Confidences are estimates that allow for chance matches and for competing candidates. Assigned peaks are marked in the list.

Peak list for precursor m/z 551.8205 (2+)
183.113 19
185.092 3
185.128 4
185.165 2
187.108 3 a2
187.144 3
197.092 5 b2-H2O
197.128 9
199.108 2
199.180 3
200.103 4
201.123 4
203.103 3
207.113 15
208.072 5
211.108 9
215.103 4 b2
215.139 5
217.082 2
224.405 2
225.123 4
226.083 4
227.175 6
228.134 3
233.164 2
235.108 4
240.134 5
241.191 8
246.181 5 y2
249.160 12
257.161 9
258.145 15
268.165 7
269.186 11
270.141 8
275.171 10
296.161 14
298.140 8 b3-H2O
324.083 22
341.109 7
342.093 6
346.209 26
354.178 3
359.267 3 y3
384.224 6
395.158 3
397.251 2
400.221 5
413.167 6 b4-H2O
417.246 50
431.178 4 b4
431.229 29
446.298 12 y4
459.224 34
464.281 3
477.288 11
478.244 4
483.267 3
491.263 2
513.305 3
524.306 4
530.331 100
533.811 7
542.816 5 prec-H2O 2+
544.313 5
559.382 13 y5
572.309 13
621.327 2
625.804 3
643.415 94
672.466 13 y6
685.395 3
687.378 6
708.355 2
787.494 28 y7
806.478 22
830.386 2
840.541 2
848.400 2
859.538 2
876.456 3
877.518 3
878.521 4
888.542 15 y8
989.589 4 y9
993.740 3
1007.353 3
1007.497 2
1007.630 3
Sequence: (+42.01)-ATTDIISLVK
Assignment confidence: secure
Modified residues: acetylation on the N-terminus | Monoisotopic mass: 1101.6281 Da | Cleavages seen: 8 of 9 | Source protein: tRNA-splicing endonuclease subunit SEN15 (SEN15, Q04675) | Protein positions: 2-11 | Protein's organism: Saccharomyces cerevisiae | Order taken from the database: V9-K10

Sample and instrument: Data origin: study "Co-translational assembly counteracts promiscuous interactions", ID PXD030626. Derived from Saccharomyces cerevisiae. Conditions of this sample: material: affinity pull-down eluate. The proteins had been digested by trypsin. Spectra were acquired on Orbitrap Fusion Lumos. Note that fragments of known charge are reported as if singly charged.